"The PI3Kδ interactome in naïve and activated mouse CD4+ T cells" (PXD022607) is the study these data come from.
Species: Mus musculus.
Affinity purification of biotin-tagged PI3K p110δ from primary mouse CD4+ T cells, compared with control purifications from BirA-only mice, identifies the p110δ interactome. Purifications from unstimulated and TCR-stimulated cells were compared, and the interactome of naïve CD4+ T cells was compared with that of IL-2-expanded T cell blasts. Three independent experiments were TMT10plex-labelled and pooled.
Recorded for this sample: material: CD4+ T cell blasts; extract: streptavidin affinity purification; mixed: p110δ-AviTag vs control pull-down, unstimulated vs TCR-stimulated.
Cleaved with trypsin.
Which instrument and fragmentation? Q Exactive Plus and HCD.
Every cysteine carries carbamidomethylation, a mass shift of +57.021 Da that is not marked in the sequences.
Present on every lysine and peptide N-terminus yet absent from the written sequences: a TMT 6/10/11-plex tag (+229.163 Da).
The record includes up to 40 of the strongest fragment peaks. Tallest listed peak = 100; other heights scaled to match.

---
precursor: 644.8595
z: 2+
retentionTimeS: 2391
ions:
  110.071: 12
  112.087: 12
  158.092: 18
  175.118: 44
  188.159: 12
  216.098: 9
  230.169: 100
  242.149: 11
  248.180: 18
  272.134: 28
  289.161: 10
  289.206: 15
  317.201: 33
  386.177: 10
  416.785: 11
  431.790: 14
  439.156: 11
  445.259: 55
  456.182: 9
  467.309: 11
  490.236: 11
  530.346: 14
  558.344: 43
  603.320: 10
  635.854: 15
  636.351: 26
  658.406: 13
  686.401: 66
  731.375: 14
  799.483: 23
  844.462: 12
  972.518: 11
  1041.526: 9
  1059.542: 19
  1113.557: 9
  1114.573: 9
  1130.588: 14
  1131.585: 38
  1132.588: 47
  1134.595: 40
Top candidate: SQLQISNNR, confident, 99%
Theoretical neutral mass: 1287.7098 Da | Precursor mass error: -4.2 ppm | Matched intensity: 67% | Bond coverage: 7 of 8 | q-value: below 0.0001 | Taxon: Mus musculus | Residues whose order the peaks leave open: S6-N7
Matched peaks: 112.09 -> imm(R-NH3), 158.09 -> y1-NH3, 175.12 -> y1, 230.17 -> cleaved tag, 242.15 -> int. QL, 272.13 -> y2-NH3, 289.16 -> y2, 289.21 -> a1, 317.20 -> b1, 386.18 -> y3-NH3, 445.26 -> b2, 490.24 -> y4, 530.35 -> a3, 558.34 -> b3, 603.32 -> y5, 635.85 -> parent-H2O 2+, 636.35 -> parent-NH3 2+, 658.41 -> a4, 686.40 -> b4, 731.38 -> y6, 799.48 -> b5, 844.46 -> y7, 972.52 -> y8